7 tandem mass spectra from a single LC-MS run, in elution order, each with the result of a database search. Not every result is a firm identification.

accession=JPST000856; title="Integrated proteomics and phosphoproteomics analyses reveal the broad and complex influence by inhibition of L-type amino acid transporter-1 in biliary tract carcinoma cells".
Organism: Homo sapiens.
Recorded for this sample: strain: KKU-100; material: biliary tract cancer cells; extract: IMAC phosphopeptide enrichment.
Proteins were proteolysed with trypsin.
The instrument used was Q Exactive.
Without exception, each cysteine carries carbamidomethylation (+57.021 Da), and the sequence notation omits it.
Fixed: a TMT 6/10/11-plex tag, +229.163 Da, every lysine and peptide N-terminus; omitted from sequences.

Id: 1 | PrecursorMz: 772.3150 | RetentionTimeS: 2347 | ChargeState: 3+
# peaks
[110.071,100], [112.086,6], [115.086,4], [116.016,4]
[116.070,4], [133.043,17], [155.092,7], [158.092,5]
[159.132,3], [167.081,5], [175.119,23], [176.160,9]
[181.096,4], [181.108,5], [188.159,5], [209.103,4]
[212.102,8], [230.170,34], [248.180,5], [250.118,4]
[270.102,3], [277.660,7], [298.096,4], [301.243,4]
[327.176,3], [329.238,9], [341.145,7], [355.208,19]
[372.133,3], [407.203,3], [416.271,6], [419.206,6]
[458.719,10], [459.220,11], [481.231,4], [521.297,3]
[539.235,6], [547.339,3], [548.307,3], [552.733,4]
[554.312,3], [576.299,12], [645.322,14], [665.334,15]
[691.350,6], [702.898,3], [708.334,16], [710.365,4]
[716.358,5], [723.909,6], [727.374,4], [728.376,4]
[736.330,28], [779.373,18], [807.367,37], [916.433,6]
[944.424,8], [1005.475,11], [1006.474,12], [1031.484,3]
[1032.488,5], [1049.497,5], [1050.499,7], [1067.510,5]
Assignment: VSCCAHCPNEPSTS[Phospho]PM[Oxidation]R
Estimated probability: 0.65
Not ruled out: VSCCAHCPNEPS[Phospho]TSPM[Oxidation]R (prob. 0.20); VSCCAHCPNEPST[Phospho]SPM[Oxidation]R (prob. 0.10)
Assigned peaks, taking the likeliest candidate: imm H 110.071; imm R-NH3 112.086; imm C(cam) 133.043; y1-NH3 158.092; y1 175.119; internal AH-CO 181.108; internal AH 209.103; internal PN 212.102; whole tag 230.170; internal HC-CO 270.102; internal HC 298.096; a1 301.243; b1 329.238; internal PNE 341.145; y3-CH4SO 355.208; internal CPN 372.133; b2 416.271; y3 419.206; a3 548.307; b7^2+ 552.733; b3 576.299; a4 708.334; b4 736.330; a5 779.373; b5 807.367; a6 916.433; b6 944.424

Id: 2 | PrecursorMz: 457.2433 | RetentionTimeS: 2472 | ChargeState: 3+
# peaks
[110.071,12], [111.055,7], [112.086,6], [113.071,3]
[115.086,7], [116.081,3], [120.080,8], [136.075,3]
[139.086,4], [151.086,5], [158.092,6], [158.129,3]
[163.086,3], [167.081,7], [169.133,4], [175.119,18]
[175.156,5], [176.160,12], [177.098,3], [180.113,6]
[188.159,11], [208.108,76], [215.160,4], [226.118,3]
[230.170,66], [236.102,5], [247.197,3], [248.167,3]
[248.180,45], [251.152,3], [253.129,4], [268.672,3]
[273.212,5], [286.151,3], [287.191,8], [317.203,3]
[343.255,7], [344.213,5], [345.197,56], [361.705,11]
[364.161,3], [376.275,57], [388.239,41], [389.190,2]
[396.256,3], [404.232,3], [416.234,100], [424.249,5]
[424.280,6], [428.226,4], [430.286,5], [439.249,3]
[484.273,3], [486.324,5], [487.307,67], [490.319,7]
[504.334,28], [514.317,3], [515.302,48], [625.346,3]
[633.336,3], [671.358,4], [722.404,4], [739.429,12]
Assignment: DAVSS[Phospho]PQK
Estimated probability: 0.75
Not ruled out: DAVS[Phospho]SPQK (prob. 0.25)
Assigned peaks, taking the likeliest candidate: internal PQ 226.118; whole tag 230.170; a1 317.203; b1 345.197; y1 376.275; a2 388.239; b2 416.234; y2-H2O 486.324; a3 487.307; y2 504.334; b3 515.302; b5-H3PO4 671.358

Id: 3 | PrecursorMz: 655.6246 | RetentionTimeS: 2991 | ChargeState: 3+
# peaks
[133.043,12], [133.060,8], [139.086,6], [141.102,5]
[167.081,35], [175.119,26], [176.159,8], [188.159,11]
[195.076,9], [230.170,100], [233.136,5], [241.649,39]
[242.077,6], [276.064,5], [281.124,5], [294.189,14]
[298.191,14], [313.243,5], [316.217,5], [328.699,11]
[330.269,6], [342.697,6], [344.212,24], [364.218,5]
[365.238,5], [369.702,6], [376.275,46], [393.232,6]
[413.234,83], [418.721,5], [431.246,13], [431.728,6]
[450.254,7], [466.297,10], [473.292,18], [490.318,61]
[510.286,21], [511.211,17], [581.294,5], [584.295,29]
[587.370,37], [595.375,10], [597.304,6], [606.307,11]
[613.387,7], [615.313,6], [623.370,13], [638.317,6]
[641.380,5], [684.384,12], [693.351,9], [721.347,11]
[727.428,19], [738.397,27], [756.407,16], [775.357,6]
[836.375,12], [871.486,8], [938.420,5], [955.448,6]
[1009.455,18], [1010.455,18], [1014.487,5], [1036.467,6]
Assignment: NS[Phospho]PLDCGSAS[Phospho]PNK
Estimated probability: 0.99
Assigned peaks: imm C(cam) 133.043; whole tag 230.170; internal DC 276.064; y3^2+ 294.189; a1 316.217; y4-H3PO4^2+ 328.699; b1 344.212; y5-H3PO4^2+ 364.218; y1 376.275; b2-H3PO4 413.234; y2-NH3 473.292; y2 490.318; b3-H3PO4 510.286; b2 511.211; y3 587.370; b4-H3PO4 623.370; a4 693.351; b4 721.347; y5-H3PO4 727.428; b5-H3PO4 738.397; b5 836.375; y7-H3PO4 871.486; b7-H3PO4 955.448

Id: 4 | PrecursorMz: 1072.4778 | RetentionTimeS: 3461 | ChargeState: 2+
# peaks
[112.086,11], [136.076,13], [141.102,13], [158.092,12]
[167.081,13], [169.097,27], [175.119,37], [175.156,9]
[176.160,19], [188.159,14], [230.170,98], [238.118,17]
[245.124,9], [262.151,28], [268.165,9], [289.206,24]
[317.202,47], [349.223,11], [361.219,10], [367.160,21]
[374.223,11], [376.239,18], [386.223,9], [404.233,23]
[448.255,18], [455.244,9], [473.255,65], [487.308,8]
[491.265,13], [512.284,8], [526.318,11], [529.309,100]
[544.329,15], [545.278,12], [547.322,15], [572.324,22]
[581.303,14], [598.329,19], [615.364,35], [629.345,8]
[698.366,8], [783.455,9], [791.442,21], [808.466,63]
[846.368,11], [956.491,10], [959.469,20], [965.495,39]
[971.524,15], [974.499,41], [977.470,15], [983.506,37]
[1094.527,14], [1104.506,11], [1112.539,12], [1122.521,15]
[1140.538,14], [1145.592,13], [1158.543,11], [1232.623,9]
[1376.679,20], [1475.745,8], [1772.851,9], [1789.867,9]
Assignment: SSS[Phospho]VGSSSSYPIS[Phospho]PAVSR
Estimated probability: 0.95
Assigned peaks: imm R-NH3 112.086; imm Y 136.076; internal PA-CO 141.102; y1-NH3 158.092; internal PA 169.097; y1 175.119; whole tag 230.170; y2-NH3 245.124; y2 262.151; internal PAV 268.165; a1 289.206; b1 317.202; y3 361.219; a2 376.239; b2-H2O 386.223; b2 404.233; b3-H3PO4 473.255; y5-NH3 512.284; y5 529.309; b4-H3PO4 572.324; y6-H3PO4 598.329; b5-H3PO4 629.345; y8-H3PO4 808.466; y9-H3PO4 971.524; b9-H3PO4 977.470; b10-H3PO4 1140.538; y11-H3PO4 1145.592; y12-H3PO4 1232.623; y14-H3PO4 1376.679; y15-H3PO4 1475.745

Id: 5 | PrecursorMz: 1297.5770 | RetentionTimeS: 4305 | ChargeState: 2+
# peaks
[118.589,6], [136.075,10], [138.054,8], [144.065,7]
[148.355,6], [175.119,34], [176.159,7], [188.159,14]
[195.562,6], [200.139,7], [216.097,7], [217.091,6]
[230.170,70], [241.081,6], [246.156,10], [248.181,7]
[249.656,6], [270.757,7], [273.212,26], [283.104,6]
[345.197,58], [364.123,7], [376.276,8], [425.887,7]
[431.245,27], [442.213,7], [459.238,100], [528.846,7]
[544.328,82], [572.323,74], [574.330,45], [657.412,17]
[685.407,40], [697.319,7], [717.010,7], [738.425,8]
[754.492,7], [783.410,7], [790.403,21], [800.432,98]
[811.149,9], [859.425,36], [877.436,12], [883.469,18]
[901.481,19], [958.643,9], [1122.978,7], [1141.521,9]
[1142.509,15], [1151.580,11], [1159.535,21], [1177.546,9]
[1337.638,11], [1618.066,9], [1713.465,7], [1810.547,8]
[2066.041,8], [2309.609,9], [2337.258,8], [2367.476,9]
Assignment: DNLLDTYSADQGDS[Phospho]SEGGTLAR
Estimated probability: 0.95
Assigned peaks: imm Y 136.075; y1 175.119; internal GGT 216.097; whole tag 230.170; y2 246.156; b1 345.197; a2 431.245; b2-NH3 442.213; b2 459.238; a3 544.328; b3 572.323; y6 574.330; a4 657.412; b4 685.407; b5-NH3 783.410; y8 790.403; b5 800.432; y9-H3PO4 859.425; b6-H2O 883.469; b6 901.481; b8 1151.580; y12-H3PO4 1159.535; b10 1337.638

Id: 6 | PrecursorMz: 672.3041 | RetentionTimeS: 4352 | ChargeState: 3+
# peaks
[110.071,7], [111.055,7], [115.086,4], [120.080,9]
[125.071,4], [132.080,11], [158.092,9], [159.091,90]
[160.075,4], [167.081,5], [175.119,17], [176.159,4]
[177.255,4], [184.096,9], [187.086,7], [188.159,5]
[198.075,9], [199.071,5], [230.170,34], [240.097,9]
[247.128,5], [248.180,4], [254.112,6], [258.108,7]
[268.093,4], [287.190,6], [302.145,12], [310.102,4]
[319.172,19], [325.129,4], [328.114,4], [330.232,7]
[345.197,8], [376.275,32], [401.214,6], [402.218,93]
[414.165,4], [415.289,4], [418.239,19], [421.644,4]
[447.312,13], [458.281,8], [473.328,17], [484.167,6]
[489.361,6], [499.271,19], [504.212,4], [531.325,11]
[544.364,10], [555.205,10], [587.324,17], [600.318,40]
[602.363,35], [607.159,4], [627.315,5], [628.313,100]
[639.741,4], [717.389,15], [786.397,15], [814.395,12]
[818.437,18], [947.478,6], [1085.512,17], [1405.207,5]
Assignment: GDPEWSS[Phospho]ETDALVGSR
Estimated probability: 0.60
Not ruled out: GDPEWS[Phospho]SETDALVGSR (prob. 0.35)
Assigned peaks, taking the likeliest candidate: y1-NH3 158.092; imm W 159.091; y1 175.119; whole tag 230.170; b1 287.190; y3-NH3 302.145; y3 319.172; y4-NH3 401.214; b2 402.218; y4 418.239; b3 499.271; y5 531.325; a4 600.318; y6 602.363; b4 628.313; y7 717.389; a5 786.397; b5 814.395; y8 818.437; y9 947.478

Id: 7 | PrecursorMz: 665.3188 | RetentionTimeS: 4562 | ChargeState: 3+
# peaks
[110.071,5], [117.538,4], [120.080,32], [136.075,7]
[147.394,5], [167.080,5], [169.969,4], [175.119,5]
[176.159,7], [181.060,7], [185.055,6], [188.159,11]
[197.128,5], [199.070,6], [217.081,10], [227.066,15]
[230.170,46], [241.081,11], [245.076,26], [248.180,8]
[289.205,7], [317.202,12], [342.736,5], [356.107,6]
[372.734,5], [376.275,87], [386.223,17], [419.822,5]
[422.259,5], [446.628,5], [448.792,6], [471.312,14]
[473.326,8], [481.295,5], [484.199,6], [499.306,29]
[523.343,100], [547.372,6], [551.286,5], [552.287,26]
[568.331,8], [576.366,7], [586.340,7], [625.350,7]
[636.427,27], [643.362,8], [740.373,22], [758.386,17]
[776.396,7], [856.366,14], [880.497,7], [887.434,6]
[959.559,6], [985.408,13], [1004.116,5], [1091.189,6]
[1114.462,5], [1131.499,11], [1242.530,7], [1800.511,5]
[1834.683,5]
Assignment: SS[Phospho]LSGDEEDELFK
Estimated probability: 0.95
Assigned peaks: imm F 120.080; internal DE-CO 217.081; internal DE-H2O 227.066; whole tag 230.170; internal DE 245.076; a1 289.205; b1 317.202; y1 376.275; b2-H3PO4 386.223; b2 484.199; b3-H3PO4 499.306; y2 523.343; b4-H3PO4 586.340; y3 636.427; b5-H3PO4 643.362; b6-H3PO4 758.386; b6 856.366; y5 880.497; b7-H3PO4 887.434; b7 985.408; b9-H3PO4 1131.499